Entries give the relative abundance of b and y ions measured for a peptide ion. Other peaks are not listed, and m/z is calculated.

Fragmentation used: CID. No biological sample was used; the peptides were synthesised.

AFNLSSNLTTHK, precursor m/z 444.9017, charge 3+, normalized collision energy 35
219.11	7	b2
333.16	3	b3
400.72	2	y7 2+
486.27	2	y4
500.77	7	y9 2+
557.80	100	y10 2+
631.33	4	y11 2+
887.46	1	y8

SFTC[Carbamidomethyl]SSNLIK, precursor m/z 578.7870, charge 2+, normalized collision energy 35
235.11	21	b2
260.20	9	y2
336.16	14	b3
373.28	5	y3
411.21	3	y7 2+
461.74	100	y8 2+
487.32	9	y4
496.19	7	b4
535.27	8	y9 2+
574.36	3	y5
661.39	38	y6
670.25	3	b6
784.29	4	b7
821.42	44	y7
897.38	9	b8
922.47	81	y8
1010.46	28	b9

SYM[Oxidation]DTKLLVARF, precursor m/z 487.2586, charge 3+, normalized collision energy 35
166.09	2	y1
246.65	5	y4 2+
251.10	8	b2
303.19	5	y5 2+
322.19	3	y2
359.73	4	y6 2+
371.66	3	b6 2+
393.22	27	y3
398.14	2	b3
423.78	1	y7 2+
428.20	14	b7 2+
474.31	14	y8 2+
492.29	28	y4
513.16	7	b4
531.82	13	y9 2+
534.28	7	b9 2+
569.79	1	b10 2+
605.38	100	y5
614.21	6	b5
647.84	12	b11 2+
686.87	2	y11 2+
718.46	4	y6
742.31	6	b6
855.39	14	b7
968.48	4	b8

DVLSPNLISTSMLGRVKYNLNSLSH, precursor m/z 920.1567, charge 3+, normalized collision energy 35
328.19	2	b3
415.22	3	b4
694.38	2	y12 2+
739.40	1	b7
784.39	2	y7
816.44	1	y14 2+
852.48	1	b8
859.95	2	y15 2+
910.48	1	y16 2+
947.46	3	y8
953.99	16	y17 2+
1010.54	13	y18 2+
1067.08	4	y19 2+
1124.10	4	y20 2+
1172.63	100	y21 2+
1216.14	53	y22 2+
1258.63	2	b12
1272.68	33	y23 2+
1302.20	4	b24 2+

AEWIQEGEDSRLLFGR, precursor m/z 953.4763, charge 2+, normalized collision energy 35
379.21	2	y3
387.17	8	b3
482.27	2	y8 2+
492.29	3	y4
500.25	7	b4
575.30	12	y10 2+
605.38	10	y5
628.31	3	b5
639.83	10	y11 2+
651.29	1	b11 2+
707.83	2	b12 2+
757.35	8	b6
760.40	9	y13 2+
761.48	3	y6
764.38	2	b13 2+
814.37	3	b7
848.51	100	y7
853.44	58	y14 2+
866.42	1	b15 2+
917.96	7	y15 2+
963.54	4	y8
1058.44	15	b9
1092.58	2	y9
1145.47	2	b10
1149.60	9	y10
1278.64	1	y11
1301.58	5	b11
1406.70	2	y12
1414.66	2	b12
1519.79	1	y13
1527.74	5	b13
1674.81	3	b14
1731.83	8	b15

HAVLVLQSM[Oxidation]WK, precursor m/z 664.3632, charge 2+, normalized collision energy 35
209.10	33	b2
308.17	31	b3
333.19	8	y2
421.26	37	b4
424.75	2	b8 2+
480.23	8	y3
520.32	45	b5
567.26	27	y4
591.31	4	b10 2+
595.83	2	y10 2+
633.41	47	b6
695.32	37	y5
761.47	33	b7
808.40	63	y6
848.50	12	b8
907.47	65	y7
995.53	10	b9
1020.55	94	y8
1119.62	100	y9
1181.61	12	b10
1190.66	24	y10

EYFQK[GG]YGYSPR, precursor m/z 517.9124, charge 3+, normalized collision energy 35
175.12	2	y1
261.64	9	y4 2+
272.17	6	y2
290.15	8	y5 2+
293.11	2	b2
359.20	31	y3
371.68	21	y6 2+
405.69	6	b5 2+
440.18	1	b3
487.22	8	b6 2+
492.75	30	y7 2+
522.27	15	y4
556.78	9	y8 2+
568.24	4	b4
579.29	100	y5
597.27	4	b8 2+
630.31	19	y9 2+
742.35	13	y6
810.38	1	b5

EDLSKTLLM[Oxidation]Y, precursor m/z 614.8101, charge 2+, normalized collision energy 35
182.08	14	y1
245.08	12	b2
329.12	100	y2
358.16	7	b3
442.20	68	y3
445.19	9	b4
450.76	1	b8 2+
492.78	14	y8 2+
524.27	51	b9 2+
550.29	1	y9 2+
555.28	24	y4
573.29	41	b5
656.33	39	y5
674.34	5	b6
784.43	26	y6
787.42	24	b7
871.46	45	y7
900.50	46	b8
984.54	18	y8
1047.54	15	b9

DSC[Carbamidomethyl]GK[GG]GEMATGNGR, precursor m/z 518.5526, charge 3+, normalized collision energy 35
175.12	8	y1
202.11	2	y4 2+
203.07	9	b2
232.14	2	y2
252.63	9	y5 2+
288.15	6	y6 2+
331.63	2	b5 2+
346.18	13	y3
353.67	14	y7 2+
360.14	1	b6 2+
363.10	10	b3
403.20	81	y4
418.19	1	y8 2+
420.12	6	b4
424.66	20	b7 2+
446.70	18	y9 2+
490.18	55	b8 2+
504.25	100	y5
525.70	7	b9 2+
567.77	14	y10 2+
575.29	40	y6
576.23	72	b10 2+
596.28	28	y11 2+
604.74	8	b11 2+
662.26	20	b5
676.30	39	y12 2+
690.27	3	b13 2+
706.33	10	y7
719.28	9	b6
848.32	18	b7
979.36	6	b8
1050.40	3	b9